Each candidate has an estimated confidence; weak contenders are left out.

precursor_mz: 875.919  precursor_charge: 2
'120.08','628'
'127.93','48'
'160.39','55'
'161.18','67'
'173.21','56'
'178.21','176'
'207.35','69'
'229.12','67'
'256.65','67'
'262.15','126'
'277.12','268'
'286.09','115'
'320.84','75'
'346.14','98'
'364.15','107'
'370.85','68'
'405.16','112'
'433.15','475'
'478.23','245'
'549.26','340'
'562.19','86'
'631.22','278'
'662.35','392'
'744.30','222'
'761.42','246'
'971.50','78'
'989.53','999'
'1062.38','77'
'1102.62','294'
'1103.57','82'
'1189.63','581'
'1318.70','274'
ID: C(+39.99)AAFESLLDVIASESR - more likely than not
Ions assigned: 120.08 is imm(F), 229.12 is internal LD, 262.15 is y2+, 277.12 is internal FE, 286.09 is b3+, 346.14 is internal FES-H2O, 364.15 is internal FES, 405.16 is a4+, 433.15 is b4+, 478.23 is y4+, 549.26 is y5+, 562.19 is b5+, 631.22 is b6-H2O+, 662.35 is y6+, 744.30 is b7-H2O+, 761.42 is y7+, 971.50 is y9-H2O+, 989.53 is y9+, 1102.62 is y10+, 1189.63 is y11+, 1318.70 is y12+

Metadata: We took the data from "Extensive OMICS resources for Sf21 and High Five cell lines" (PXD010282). Species listed for the study: Spodoptera frugiperda and Trichoplusia ni. Experimental condition: strain: High Five; material: cells; extract: tryptic peptides, high pH reversed-phase prefractionated; method: MaxQuant Andromeda peak list, HCD FTMS. Digestion: trypsin. The software merged each recognised isotope cluster into one peak at charge 1.